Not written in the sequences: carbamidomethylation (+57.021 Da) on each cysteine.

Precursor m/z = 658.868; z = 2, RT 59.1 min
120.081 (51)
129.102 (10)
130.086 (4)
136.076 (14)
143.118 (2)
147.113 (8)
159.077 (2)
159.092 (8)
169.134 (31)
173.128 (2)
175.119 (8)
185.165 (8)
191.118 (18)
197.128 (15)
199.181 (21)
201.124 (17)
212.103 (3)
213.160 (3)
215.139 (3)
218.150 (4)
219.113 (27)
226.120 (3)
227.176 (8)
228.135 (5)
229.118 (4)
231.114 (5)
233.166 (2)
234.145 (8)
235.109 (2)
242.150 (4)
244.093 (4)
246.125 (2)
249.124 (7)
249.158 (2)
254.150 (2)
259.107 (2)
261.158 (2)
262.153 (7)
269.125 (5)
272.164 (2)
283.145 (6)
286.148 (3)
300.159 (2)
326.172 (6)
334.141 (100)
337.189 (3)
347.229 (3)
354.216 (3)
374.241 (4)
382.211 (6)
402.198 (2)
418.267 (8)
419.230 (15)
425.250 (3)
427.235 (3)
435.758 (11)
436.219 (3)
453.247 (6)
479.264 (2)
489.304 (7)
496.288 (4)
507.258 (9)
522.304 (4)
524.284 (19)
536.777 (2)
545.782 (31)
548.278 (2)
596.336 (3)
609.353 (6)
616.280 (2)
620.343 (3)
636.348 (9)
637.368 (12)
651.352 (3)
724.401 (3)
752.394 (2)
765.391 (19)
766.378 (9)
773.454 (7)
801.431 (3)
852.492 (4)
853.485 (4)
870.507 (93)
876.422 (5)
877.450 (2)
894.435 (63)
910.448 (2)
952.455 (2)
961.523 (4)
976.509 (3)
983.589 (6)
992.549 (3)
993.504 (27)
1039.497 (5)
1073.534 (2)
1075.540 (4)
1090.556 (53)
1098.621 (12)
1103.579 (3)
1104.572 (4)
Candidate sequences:
- FADIPNGLAALSK	90%
PTMs: none
Chemical formula: C60H97N15O18
Share of listed intensity explained: 44%
Bonds covered: 9 of 12
Measured neutral mass: 1315.721 Da
Order not shown by the fragments: F1-A2, N6-L8
Peak identities: 334.141 b3, 870.507 y9, 120.081 imm(F), 219.113 b2, 524.284 int(PNGLAA), 191.118 a2, 1098.621 y11, 435.758 y9(2+), 129.102 y1-18, 234.145 y2, 147.113 y1, 418.267 y4, 489.304 y5, 773.454 y8, 382.211 int(IPNG), 326.172 int(DIP), 453.247 int(PNGLA), 983.589 y10, 269.125 int(PNG), 853.485 y9-17, 852.492 y9-18, 242.150 int(GLA), 130.086 y1-17, 347.229 y3, 254.150 int(ALS-18), 272.164 int(ALS)

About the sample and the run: The peptides come from proteins digested with trypsin. Data were collected on Orbitrap Fusion Lumos.